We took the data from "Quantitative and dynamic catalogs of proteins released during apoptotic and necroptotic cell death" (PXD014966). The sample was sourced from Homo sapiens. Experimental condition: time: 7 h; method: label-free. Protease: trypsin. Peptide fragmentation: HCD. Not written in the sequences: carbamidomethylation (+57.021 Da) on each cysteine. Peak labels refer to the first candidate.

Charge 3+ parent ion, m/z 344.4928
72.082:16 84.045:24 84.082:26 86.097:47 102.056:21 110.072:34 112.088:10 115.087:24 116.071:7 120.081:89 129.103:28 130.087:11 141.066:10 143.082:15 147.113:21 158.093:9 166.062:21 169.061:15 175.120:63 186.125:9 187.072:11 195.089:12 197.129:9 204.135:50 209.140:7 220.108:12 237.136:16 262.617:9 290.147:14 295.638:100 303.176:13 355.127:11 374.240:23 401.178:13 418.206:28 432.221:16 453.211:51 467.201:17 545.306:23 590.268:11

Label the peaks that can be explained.
imm. Q-NH3 = 84.045, imm. H = 110.072, imm. R-NH3 = 112.088, imm. F = 120.081, y1-NH3 = 158.093, y1 = 175.120, b2 = 195.089, y2 = 290.147, y3-NH3 = 401.178, y3 = 418.206, b5 = 467.201

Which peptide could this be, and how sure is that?
GHSNAFQDR [very high]

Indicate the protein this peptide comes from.
Elongin-A (ELOA, Q14241), residues 213 to 221.

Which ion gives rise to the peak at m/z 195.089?
m/z 195.089, ion b2, the first 2 residues (GH), charge 1+.